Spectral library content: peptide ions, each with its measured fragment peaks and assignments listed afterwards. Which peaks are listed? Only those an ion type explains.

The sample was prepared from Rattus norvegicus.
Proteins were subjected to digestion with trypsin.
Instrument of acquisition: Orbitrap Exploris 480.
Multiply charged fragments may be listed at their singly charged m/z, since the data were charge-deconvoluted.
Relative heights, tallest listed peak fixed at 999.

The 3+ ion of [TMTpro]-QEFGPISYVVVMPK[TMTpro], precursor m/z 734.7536
120.081 57 = F immonium
136.075 450 = Y immonium
199.143 64 = internal VV
274.689 114 = y2²⁺
305.215 76 = whole tag
451.319 103 = y1
548.371 999 = y2
562.315 149 = b2
679.410 166 = y3
709.381 179 = b3
766.404 559 = b4
948.545 160 = a6
976.542 123 = b6
1045.562 345 = b7-H2O
1063.571 321 = b7
1226.639 51 = b8
1325.707 99 = b9
Estimated confidence: very high

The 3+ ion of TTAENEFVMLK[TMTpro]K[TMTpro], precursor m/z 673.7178
120.080 488 = F immonium
145.097 53 = internal TA-CO
173.091 119 = internal TA
175.107 246 = a2
185.091 577 = b2-H2O
201.086 170 = internal AE
203.102 203 = b2
216.097 65 = internal EN-CO
226.081 106 = internal EN-H2O
244.092 228 = internal EN
256.128 393 = b3-H2O
274.138 79 = b3
305.213 218 = whole tag
315.129 107 = internal AEN
373.132 75 = internal ENE
375.184 56 = a4
391.160 84 = internal NEF
403.180 65 = b4
444.170 56 = internal AENE
451.317 547 = y1
500.195 85 = b5-NH3
883.617 472 = y2
996.699 469 = y3
1127.740 999 = y4
1226.808 663 = y5
1373.875 529 = y6
Estimated confidence: very high

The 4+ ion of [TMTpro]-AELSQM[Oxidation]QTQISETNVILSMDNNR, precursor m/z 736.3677
175.119 193 = y1
212.103 87 = internal QT-H2O
216.097 117 = internal SQ
217.081 112 = internal SE
230.113 127 = internal QT
276.101 80 = internal QM[Oxidation]
305.213 91 = whole tag
376.251 136 = b1
403.204 293 = y3
505.293 327 = b2
518.230 205 = y4
618.377 449 = b3
649.271 137 = y5
687.398 49 = b4-H2O
705.409 297 = b4
719.273 50 = y6-NH3
833.469 379 = b5
849.385 999 = y7
916.505 74 = b6-CH4SO
962.469 457 = y8
980.502 538 = b6
1108.551 79 = b7
1209.608 218 = b8
1450.745 210 = b10
Estimated confidence: very high

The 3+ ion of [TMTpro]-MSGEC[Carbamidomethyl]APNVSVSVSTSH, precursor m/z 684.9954
110.071 213 = H immonium
156.076 585 = y1
169.097 104 = internal AP
184.108 126 = internal PN-CO
187.071 55 = internal GE
187.107 133 = internal VS
212.103 656 = internal PN
225.098 94 = y2-H2O
243.108 261 = y2
305.213 61 = whole tag
311.171 130 = internal PNV
344.156 93 = y3
431.187 327 = y4
436.255 304 = b1
523.286 331 = b2
530.258 115 = y5
580.307 396 = b3
617.287 367 = y6
709.348 999 = b4
716.355 54 = y7
785.371 48 = y8-H2O
803.388 106 = y8
841.384 116 = a5
869.379 685 = b5
912.422 127 = a6
940.417 499 = b6
Estimated confidence: very high